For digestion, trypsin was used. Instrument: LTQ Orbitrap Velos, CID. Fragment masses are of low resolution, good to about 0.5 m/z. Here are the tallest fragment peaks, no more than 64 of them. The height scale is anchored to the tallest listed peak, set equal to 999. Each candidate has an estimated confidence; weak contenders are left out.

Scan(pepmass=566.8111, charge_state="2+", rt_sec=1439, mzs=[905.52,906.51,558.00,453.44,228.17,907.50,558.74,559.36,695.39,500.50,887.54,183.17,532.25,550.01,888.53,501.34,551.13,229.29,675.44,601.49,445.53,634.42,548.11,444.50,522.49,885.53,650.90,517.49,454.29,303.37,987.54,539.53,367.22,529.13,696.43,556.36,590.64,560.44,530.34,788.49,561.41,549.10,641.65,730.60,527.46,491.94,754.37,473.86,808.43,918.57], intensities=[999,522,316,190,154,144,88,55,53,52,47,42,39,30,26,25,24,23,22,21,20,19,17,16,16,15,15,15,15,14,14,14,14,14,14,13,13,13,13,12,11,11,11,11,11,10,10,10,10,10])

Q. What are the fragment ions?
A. b2 (228.17), y7^2 (453.44), y4 (532.25), precursor-H2O^2 (558.00), precursor-NH3^2 (558.74), b5 (601.49), y5 (695.39), y5+i (696.43), y7-H2O (887.54), y7 (905.52), y7+i (906.51)

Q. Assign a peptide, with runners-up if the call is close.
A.
1. VKPIYFHTQ 99%

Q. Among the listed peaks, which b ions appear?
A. b2 and b5.

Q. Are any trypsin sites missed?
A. Missed sites: 0.

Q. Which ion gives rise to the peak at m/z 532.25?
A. The ion at m/z 532.25 is y4, corresponding to the last 4 residues (FHTQ), charge 1+.

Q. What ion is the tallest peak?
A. The identity of the m/z 905.52 peak is y7: the last 7 residues (PIYFHTQ), charge 1+.